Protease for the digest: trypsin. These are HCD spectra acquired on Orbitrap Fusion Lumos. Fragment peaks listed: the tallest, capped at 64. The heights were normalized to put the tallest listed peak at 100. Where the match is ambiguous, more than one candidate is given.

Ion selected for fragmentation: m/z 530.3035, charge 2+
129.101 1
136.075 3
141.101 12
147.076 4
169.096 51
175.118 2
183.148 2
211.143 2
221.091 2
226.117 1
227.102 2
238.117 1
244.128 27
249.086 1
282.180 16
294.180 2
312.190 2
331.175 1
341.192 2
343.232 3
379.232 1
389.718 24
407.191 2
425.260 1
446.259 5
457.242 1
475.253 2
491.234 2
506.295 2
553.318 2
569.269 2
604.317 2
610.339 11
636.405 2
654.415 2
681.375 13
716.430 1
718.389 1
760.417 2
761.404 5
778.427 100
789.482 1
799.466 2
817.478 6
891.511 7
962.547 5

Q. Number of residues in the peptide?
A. The peptide has 11 residues.

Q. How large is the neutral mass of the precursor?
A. 1058.592 Da, calculated as (m/z − 1.00728) × 2.

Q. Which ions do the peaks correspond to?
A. y1 +R 175.12 | y3 +HI 425.26 | y5 +GA 553.32 | y6 +G 610.34 | y7 +A 681.38 | y7^2 341.19 | y8 +P 778.43 | y8^2 389.72 | y9 +L 891.51 | y9^2 446.26 | y10 +A 962.55 | b2 +PA 169.10 | b3 +L 282.18 | b4 +P 379.23 | y8-17 761.40 | a2 141.10 | int LP-28 183.15 | int LP 211.14 | int PAG 226.12 | int PAGGAH 491.23

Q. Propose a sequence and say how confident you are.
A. PALPAGGAHIR
Probability correct: 99%
Could also be: none close

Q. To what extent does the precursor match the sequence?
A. Using the theoretical m/z of 530.3065, one obtains an error of -5.7 ppm.

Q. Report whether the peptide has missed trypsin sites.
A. Zero.

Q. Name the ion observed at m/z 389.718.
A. Peak m/z 389.718 -> y8^2: the last 8 residues (PAGGAHIR), charge 2+.

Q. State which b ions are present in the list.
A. b2, b3 and b4.